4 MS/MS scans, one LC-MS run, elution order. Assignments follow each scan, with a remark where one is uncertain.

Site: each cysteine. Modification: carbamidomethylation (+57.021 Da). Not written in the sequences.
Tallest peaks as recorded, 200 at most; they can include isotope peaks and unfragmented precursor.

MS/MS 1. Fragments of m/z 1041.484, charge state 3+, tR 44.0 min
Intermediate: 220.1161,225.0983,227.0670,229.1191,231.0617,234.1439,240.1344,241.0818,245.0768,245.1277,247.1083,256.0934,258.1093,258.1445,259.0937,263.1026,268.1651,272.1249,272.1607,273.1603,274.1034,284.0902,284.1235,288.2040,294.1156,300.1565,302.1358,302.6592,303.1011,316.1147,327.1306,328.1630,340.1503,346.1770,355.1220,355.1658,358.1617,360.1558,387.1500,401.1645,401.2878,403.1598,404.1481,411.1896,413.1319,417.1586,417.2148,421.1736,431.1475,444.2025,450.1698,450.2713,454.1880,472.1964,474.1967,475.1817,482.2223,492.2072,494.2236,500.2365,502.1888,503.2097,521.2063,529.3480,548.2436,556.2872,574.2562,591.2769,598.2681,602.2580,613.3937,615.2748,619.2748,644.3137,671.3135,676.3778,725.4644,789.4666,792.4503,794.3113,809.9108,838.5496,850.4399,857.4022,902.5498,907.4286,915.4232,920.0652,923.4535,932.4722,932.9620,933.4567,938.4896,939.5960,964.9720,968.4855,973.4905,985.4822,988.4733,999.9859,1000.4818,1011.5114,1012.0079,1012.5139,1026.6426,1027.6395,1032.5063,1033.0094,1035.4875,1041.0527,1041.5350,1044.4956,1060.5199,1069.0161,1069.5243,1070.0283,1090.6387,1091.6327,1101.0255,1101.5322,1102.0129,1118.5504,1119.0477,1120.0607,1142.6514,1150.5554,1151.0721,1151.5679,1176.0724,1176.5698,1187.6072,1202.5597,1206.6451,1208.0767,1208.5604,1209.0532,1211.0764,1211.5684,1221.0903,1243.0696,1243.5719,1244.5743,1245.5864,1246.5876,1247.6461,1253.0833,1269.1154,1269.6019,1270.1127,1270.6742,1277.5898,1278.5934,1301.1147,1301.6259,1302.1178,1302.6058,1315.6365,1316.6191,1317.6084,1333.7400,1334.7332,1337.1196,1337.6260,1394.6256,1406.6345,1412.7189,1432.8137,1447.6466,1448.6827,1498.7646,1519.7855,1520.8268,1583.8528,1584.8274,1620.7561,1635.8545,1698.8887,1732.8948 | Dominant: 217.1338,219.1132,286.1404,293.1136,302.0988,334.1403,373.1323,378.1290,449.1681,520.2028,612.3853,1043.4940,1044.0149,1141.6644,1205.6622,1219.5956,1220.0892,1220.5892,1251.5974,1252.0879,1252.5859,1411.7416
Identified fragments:
  288.2040 y2
  401.2878 y3
  529.3480 y4
  676.3778 y5
  789.4666 y6
  902.5498 y7
  1090.6387 y9
  1205.6622 y10
  1333.7400 y11
  1583.8528 y13
  1698.8887 y14
  999.9859 y17++
  1043.4940 y18++
  1101.0255 y19++
  1150.5554 y20++
  1208.0767 y21++
  1251.5974 y22++
  1301.1147 y23++
  219.1132 b2
  334.1403 b3
  449.1681 b4
  520.2028 b5
  619.2748 b6
  612.3853 y5-CH4SO
  725.4644 y6-CH4SO
  838.5496 y7-CH4SO
  939.5960 y8-CH4SO
  1141.6644 y10-CH4SO
  1432.8137 y12-CH4SO
  1011.5114 y18-CH4SO++
  1176.0724 y21-CH4SO++
  1219.5956 y22-CH4SO++
  1243.0696 y22-NH3++
  502.1888 b5-H2O
  421.1736 a4
  492.2072 a5
  591.2769 a6
  240.1344 int(AVS-H2O)
  256.0934 int(DSA-H2O)
  258.1445 int(AVS)
  274.1034 int(DSA)
  284.1235 int(VSD-H2O)
  286.1404 int(DAV)
  302.0988 int(DDA)
  302.1358 int(VSD)
  378.1290 int(FDD)
  401.1645 int(DDAV)
  494.2236 int(DSYK)
  220.1161 b2 isotope
  303.1011 int(DDA) isotope
  450.1698 b4 isotope
  521.2063 b5 isotope
  613.3937 y5-CH4SO isotope
  1000.4818 y17++ isotope
  1012.0079 y18-CH4SO++ isotope
  1012.5139 y18-CH4SO++ 2nd isotope
  1091.6327 y9 isotope
  1101.5322 y19++ isotope
  1176.5698 y21-CH4SO++ isotope
  1220.0892 y22-CH4SO++ isotope
  1220.5892 y22-CH4SO++ 2nd isotope
  1221.0903 y22-CH4SO++ 3rd isotope
  1243.5719 y22-NH3++ isotope
  1301.6259 y23++ isotope
  1302.1178 y23++ 2nd isotope
  1334.7332 y11 isotope
Plausible peptides: {"AFDDAVSDVDSANDDSYKDSTLIM(ox)QLLR as its M+2 isotope": 0.99}

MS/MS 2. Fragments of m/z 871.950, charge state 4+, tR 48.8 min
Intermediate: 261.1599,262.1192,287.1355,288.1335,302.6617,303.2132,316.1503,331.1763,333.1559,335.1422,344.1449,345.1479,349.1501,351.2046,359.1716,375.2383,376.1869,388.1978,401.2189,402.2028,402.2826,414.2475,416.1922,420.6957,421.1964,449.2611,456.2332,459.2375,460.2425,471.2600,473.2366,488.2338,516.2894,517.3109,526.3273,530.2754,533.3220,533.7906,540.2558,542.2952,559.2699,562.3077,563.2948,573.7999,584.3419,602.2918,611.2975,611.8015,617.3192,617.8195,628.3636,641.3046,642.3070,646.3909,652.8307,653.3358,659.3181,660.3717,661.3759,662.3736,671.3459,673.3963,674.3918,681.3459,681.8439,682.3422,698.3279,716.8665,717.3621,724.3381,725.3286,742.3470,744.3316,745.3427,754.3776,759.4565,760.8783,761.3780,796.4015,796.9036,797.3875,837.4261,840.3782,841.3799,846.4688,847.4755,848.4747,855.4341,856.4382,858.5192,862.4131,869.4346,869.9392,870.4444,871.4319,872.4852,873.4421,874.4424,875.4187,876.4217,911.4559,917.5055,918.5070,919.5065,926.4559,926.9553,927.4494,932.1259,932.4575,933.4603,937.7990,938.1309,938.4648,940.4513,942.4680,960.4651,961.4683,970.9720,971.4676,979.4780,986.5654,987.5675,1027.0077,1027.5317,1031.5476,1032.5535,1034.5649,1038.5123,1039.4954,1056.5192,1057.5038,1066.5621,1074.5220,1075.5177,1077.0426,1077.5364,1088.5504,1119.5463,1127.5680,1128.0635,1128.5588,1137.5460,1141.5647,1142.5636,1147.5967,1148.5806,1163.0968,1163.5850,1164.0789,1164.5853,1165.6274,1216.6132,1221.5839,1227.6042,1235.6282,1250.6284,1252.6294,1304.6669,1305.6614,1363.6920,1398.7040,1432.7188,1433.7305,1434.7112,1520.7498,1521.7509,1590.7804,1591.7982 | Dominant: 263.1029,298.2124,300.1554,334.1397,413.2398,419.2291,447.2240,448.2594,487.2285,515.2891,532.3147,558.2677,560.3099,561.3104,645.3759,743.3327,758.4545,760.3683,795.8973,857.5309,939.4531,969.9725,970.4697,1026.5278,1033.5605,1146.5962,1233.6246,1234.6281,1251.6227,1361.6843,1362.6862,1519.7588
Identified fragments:
  303.2132 y2
  402.2826 y3
  517.3109 y4
  645.3759 y5
  758.4545 y6
  857.5309 y7
  986.5654 y8
  1146.5962 y9
  573.7999 y9++
  1233.6246 y10
  617.3192 y10++
  1304.6669 y11
  652.8307 y11++
  1361.6843 y12
  681.3459 y12++
  1432.7188 y13
  716.8665 y13++
  1519.7588 y14
  1590.7804 y15
  795.8973 y15++
  869.4346 y16++
  926.4559 y17++
  969.9725 y18++
  1026.5278 y19++
  1077.0426 y20++
  1127.5680 y21++
  1163.0968 y22++
  937.7990 y28+++
  263.1029 b2
  334.1397 b3
  447.2240 b4
  560.3099 b5
  673.3963 b6
  1031.5476 b10
  1216.6132 y10-NH3
  961.4683 y18-NH3++
  542.2952 b5-H2O
  419.2291 a4
  532.3147 a5
  262.1192 int(NF)
  287.1355 int(ASAG)
  298.2124 int(ALL)
  300.1554 int(DAL)
  333.1559 int(NFA)
  349.1501 int(SNF)
  359.1716 int(PGGF)
  413.2398 int(DALL)
  416.1922 int(PGGFG)
  471.2600 int(QDVK)
  487.2285 int(PGGFGA)
  335.1422 b3 isotope
  488.2338 int(PGGFGA) isotope
  533.3220 a5 isotope
  561.3104 b5 isotope
  617.8195 y10++ isotope
  653.3358 y11++ isotope
  681.8439 y12++ isotope
  682.3422 y12++ 2nd isotope
  717.3621 y13++ isotope
  759.4565 y6 isotope
  796.4015 y15++ isotope
  796.9036 y15++ 2nd isotope
  869.9392 y16++ isotope
  870.4444 y16++ 2nd isotope
  926.9553 y17++ isotope
  927.4494 y17++ 2nd isotope
  938.1309 y28+++ isotope
  938.4648 y28+++ 2nd isotope
  970.4697 y18++ isotope
  970.9720 y18++ 2nd isotope
  971.4676 y18++ 3rd isotope
  987.5675 y8 isotope
  1032.5535 b10 isotope
  1033.5605 b10 2nd isotope
  1034.5649 b10 3rd isotope
  1077.5364 y20++ isotope
  1128.0635 y21++ isotope
  1128.5588 y21++ 2nd isotope
  1147.5967 y9 isotope
  1234.6281 y10 isotope
  1235.6282 y10 2nd isotope
  1305.6614 y11 isotope
  1362.6862 y12 isotope
  1363.6920 y12 2nd isotope
  1433.7305 y13 isotope
  1520.7498 y14 isotope
  1521.7509 y14 2nd isotope
Plausible peptides: {"FDALLIPGGFGAATTLSNFASAGASCEVLQDVKR as its M+1 isotope": 0.99}

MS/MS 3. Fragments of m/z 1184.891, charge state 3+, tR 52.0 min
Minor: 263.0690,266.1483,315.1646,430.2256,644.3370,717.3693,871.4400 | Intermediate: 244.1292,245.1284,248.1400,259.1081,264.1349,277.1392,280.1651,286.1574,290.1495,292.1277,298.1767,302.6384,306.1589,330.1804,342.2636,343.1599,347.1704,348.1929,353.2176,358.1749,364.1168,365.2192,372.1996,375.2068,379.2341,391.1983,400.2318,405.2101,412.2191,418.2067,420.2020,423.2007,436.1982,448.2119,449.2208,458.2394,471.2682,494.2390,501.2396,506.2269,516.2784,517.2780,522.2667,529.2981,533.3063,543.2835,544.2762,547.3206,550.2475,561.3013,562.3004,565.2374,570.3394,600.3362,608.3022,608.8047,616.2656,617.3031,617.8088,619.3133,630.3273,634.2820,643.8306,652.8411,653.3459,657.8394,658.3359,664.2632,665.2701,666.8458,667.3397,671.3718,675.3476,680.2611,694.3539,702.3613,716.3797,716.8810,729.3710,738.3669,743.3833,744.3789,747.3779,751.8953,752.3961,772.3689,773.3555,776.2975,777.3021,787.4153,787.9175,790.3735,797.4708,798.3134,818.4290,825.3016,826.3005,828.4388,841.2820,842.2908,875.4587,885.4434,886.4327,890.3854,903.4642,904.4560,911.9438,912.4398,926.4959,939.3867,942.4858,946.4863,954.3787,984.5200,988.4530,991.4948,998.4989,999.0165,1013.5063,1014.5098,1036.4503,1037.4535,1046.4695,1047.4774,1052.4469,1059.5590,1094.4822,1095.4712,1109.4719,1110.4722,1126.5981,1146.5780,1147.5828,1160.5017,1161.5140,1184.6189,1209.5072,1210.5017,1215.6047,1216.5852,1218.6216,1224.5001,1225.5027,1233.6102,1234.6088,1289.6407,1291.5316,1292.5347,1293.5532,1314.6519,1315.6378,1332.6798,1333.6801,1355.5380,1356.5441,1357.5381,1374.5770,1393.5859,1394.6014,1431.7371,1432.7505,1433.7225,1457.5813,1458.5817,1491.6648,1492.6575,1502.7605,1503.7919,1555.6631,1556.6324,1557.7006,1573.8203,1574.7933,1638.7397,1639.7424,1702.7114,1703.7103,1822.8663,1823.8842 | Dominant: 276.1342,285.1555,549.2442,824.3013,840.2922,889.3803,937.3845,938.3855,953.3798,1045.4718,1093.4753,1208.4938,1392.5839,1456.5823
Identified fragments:
  306.1589 y2
  420.2020 y3
  549.2442 y4
  664.2632 y5
  824.3013 y6
  937.3845 y7
  1036.4503 y8
  1093.4753 y9
  1208.4938 y10
  1355.5380 y11
  1456.5823 y12
  1555.6631 y13
  1702.7114 y14
  285.1555 b3
  448.2119 b4
  561.3013 b5
  675.3476 b6
  790.3735 b7
  903.4642 b8
  516.2784 b9++
  1146.5780 b10
  1233.6102 b11
  617.3031 b11++
  1332.6798 b12
  666.8458 b12++
  1431.7371 b13
  716.3797 b13++
  751.8953 b14++
  1573.8203 b15
  787.4153 b15++
  998.4989 b18++
  1291.5316 y11-CH4SO
  1392.5839 y12-CH4SO
  544.2762 b5-NH3
  772.3689 b7-H2O
  773.3555 b7-NH3
  885.4434 b8-H2O
  886.4327 b8-NH3
  1215.6047 b11-H2O
  1216.5852 b11-NH3
  608.3022 b11-H2O++
  1314.6519 b12-H2O
  1315.6378 b12-NH3
  657.8394 b12-H2O++
  658.3359 b12-NH3++
  743.3833 b14-NH3++
  533.3063 a5
  875.4587 a8
  244.1292 int(KD)
  248.1400 int(FQ-CO)
  263.0690 int(M(ox)D)
  264.1349 int(QY-CO)
  276.1342 int(FQ)
  290.1495 int(AAF)
  292.1277 int(QY)
  330.1804 int(FVT-H2O)
  343.1599 int(LND)
  347.1704 int(AFQ)
  348.1929 int(FVT)
  364.1168 int(TM(ox)D)
  391.1983 int(VQY)
  405.2101 int(QYL)
  418.2067 int(AAFQ)
  423.2007 int(FQF)
  430.2256 int(KDSV)
  494.2390 int(AFQF)
  506.2269 int(YLND)
  522.2667 int(FQFV)
  277.1392 int(FQ) isotope
  286.1574 b3 isotope
  550.2475 y4 isotope
  562.3004 b5 isotope
  608.8047 b11-H2O++ isotope
  617.8088 b11++ isotope
  665.2701 y5 isotope
  716.8810 b13++ isotope
  752.3961 b14++ isotope
  787.9175 b15++ isotope
  825.3016 y6 isotope
  826.3005 y6 2nd isotope
  938.3855 y7 isotope
  939.3867 y7 2nd isotope
  1037.4535 y8 isotope
  1094.4822 y9 isotope
  1147.5828 b10 isotope
  1209.5072 y10 isotope
  1210.5017 y10 2nd isotope
  1234.6088 b11 isotope
  1292.5347 y11-CH4SO isotope
  1333.6801 b12 isotope
  1356.5441 y11 isotope
  1357.5381 y11 2nd isotope
  1393.5859 y12-CH4SO isotope
  1394.6014 y12-CH4SO 2nd isotope
  1432.7505 b13 isotope
  1457.5813 y12 isotope
  1458.5817 y12 2nd isotope
  1703.7103 y14 isotope
Plausible peptides: {"GVQYLNDIKDSVVAAFQFVTM(ox)DGVLCDENMR as its M+2 isotope": 0.65, "GVQYLNDIKDSVVAAFQ(deam)FVTM(ox)DGVLCDENMR as its M+1 isotope": 0.30}
The extra dalton could be deamidation or an isotope peak.

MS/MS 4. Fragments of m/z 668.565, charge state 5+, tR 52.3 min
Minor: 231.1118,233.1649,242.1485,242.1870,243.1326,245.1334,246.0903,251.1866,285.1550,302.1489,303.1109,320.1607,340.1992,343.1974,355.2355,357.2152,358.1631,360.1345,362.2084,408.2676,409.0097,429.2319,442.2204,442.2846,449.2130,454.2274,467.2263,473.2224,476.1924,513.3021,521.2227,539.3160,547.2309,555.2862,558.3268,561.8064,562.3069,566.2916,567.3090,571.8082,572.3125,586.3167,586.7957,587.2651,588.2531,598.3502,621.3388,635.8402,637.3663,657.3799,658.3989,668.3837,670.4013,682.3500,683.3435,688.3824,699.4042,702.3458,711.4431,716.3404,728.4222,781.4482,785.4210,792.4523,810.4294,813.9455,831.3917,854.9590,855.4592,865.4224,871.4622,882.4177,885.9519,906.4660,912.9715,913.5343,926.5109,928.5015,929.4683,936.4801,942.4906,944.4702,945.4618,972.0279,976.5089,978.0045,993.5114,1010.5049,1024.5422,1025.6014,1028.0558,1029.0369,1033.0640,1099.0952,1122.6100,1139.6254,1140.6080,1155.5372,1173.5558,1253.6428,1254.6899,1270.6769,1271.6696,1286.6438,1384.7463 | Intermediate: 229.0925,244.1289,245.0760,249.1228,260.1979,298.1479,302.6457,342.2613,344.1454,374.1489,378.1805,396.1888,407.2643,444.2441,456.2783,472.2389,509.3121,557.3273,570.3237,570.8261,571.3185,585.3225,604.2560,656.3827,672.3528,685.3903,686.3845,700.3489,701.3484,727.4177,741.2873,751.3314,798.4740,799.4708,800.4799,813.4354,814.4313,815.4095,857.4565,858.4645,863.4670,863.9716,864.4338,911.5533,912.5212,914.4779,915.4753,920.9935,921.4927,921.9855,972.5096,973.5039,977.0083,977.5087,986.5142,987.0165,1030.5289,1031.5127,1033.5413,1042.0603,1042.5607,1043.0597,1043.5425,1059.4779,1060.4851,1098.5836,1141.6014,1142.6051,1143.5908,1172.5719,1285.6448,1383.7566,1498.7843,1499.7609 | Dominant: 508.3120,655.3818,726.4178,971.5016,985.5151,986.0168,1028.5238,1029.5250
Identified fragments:
  260.1979 y2
  407.2643 y3
  508.3120 y4
  655.3818 y5
  726.4178 y6
  857.4565 y7
  429.2319 y7++
  914.4779 y8
  971.5016 y9
  1028.5238 y10
  1141.6014 y11
  1254.6899 y12
  444.2441 b4
  557.3273 b5
  685.3903 b6
  343.1974 b6++
  798.4740 b7
  911.5533 b8
  456.2783 b8++
  1025.6014 b9
  513.3021 b9++
  1139.6254 b10
  570.3237 b10++
  1270.6769 b11
  635.8402 b11++
  1383.7566 b12
  1498.7843 b13
  920.9935 b16++
  985.5151 b17++
  1042.0603 b18++
  1098.5836 b19++
  242.1870 y2-H2O
  637.3663 y5-H2O
  1010.5049 y10-H2O
  539.3160 b5-H2O
  781.4482 b7-NH3
  1122.6100 b10-NH3
  561.8064 b10-NH3++
  1253.6428 b11-NH3
  854.9590 b15-NH3++
  976.5089 b17-H2O++
  977.0083 b17-NH3++
  1033.0640 b18-H2O++
  1033.5413 b18-NH3++
  229.0925 int(NN)
  231.1118 int(FT-H2O)
  242.1485 int(IQ)
  243.1326 int(EL)
  244.1289 int(DK)
  245.0760 int(DE)
  245.1334 int(ML)
  246.0903 int(NM)
  249.1228 int(FT)
  285.1550 int(IGGG)
  302.1489 int(AFT-H2O)
  303.1109 int(GGGM)
  320.1607 int(AFT)
  344.1454 int(VDE)
  355.2355 int(IQL)
  357.2152 int(DKI)
  358.1631 int(DEL)
  360.1345 int(NNM)
  362.2084 int(TFL)
  378.1805 int(FTF-H2O)
  396.1888 int(FTF)
  467.2263 int(AFTF)
  472.2389 int(KVDE)
  408.2676 y3 isotope
  509.3121 y4 isotope
  558.3268 b5 isotope
  562.3069 b10-NH3++ isotope
  570.8261 b10++ isotope
  656.3827 y5 isotope
  657.3799 y5 2nd isotope
  727.4177 y6 isotope
  728.4222 y6 2nd isotope
  799.4708 b7 isotope
  800.4799 b7 2nd isotope
  855.4592 b15-NH3++ isotope
  858.4645 y7 isotope
  915.4753 y8 isotope
  921.4927 b16++ isotope
  972.5096 y9 isotope
  977.5087 b17-NH3++ isotope
  978.0045 b17-NH3++ 2nd isotope
  986.0168 b17++ isotope
  986.5142 b17++ 2nd isotope
  987.0165 b17++ 3rd isotope
  1029.5250 y10 isotope
  1030.5289 y10 2nd isotope
  1042.5607 b18++ isotope
  1043.0597 b18++ 2nd isotope
  1142.6051 y11 isotope
  1271.6696 b11 isotope
Plausible peptides: {"VTDKIQLINNMLDKVDELIIGGGMAFTFLK as its M+2 isotope": 0.99}

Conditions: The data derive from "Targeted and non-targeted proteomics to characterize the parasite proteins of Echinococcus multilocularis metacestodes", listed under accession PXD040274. The biological source of the sample is Echinococcus multilocularis. Sample conditions: material: metacestode vesicle tissue; method: nanoLC C18, Q Exactive, data-dependent label-free. Digestion of the proteins employed trypsin. Acquired with HCD fragmentation.